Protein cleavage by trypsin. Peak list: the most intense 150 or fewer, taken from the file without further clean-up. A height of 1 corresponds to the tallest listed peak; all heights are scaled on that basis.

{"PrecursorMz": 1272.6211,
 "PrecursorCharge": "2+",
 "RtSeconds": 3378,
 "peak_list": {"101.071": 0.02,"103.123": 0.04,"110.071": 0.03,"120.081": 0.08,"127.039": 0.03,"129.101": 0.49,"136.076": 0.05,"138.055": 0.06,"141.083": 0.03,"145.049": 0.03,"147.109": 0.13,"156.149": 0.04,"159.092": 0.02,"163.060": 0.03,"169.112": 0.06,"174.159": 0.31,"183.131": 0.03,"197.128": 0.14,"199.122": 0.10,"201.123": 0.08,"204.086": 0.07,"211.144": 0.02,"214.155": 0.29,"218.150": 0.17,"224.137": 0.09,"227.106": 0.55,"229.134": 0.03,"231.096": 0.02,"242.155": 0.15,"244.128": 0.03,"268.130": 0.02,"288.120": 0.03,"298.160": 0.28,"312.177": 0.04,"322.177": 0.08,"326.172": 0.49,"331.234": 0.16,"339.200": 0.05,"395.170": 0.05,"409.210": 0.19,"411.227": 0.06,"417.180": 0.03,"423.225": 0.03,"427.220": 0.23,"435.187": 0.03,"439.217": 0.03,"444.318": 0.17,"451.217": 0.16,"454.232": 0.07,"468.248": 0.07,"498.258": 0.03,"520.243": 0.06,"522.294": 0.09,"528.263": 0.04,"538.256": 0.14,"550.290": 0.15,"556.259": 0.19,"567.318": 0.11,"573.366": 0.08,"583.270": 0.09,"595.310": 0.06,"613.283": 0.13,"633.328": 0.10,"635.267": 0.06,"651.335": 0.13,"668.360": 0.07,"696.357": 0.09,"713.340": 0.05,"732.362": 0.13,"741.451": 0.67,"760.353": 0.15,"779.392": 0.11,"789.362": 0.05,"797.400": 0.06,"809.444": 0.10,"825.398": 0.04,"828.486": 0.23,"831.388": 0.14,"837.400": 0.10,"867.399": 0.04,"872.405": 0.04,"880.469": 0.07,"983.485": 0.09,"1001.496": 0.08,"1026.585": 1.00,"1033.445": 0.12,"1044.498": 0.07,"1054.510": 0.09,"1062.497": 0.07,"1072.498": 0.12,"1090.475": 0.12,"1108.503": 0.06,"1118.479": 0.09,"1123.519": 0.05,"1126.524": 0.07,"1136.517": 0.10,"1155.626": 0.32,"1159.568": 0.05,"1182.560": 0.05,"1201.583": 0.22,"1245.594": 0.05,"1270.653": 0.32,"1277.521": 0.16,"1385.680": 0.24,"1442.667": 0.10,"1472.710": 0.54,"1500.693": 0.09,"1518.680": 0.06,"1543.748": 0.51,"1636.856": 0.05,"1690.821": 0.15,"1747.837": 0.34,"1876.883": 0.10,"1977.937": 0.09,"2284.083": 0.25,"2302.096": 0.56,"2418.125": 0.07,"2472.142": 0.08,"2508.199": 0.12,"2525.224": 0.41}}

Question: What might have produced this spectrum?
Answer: QLPEVTEGFASDDEPTSPAELLAK
P(correct): 0.99

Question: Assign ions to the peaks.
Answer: 101.071 is a1, 120.081 is Imm-F, 129.101 is y1-H2O, 201.123 is y2-NH3, 211.144 is internal LP, 214.155 is a2, 218.150 is y2, 224.137 is b2-H2O, 231.096 is internal TE, 288.120 is internal TEG, 322.177 is b3-NH3, 326.172 is internal PEV, 331.234 is y3, 339.200 is b3, 411.227 is internal PAEL, 427.220 is internal PEVT, 435.187 is internal TEGF, 444.318 is y4, 451.217 is b4-NH3, 454.232 is internal PTSPA, 468.248 is b4, 550.290 is b5-NH3, 556.259 is internal PEVTE, 567.318 is b5, 573.366 is y5, 583.270 is internal PTSPAE, 613.283 is internal PEVTEG, 651.335 is b6-NH3, 668.360 is b6, 741.451 is y7, 779.392 is b7-H2O, 797.400 is b7, 828.486 is y8, 837.400 is b8-NH3, 983.485 is b9-H2O, 1001.496 is b9, 1026.585 is y10, 1054.510 is b10-H2O, 1155.626 is y11, 1159.568 is b11, 1270.653 is y12, 1385.680 is y13, 1472.710 is y14, 1543.748 is y15, 1690.821 is y16, 1747.837 is y17, 1876.883 is y18, 1977.937 is y19

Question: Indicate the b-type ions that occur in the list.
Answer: b3, b4, b5, b6, b7, b9 and b11.

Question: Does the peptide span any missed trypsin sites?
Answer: Missed sites: 0.

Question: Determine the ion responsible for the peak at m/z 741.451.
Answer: m/z 741.451: y7, the last 7 residues (PAELLAK), charge 1+.

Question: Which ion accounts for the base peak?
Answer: Identity of m/z 1026.585: y10 - the last 10 residues (PTSPAELLAK), charge 1+.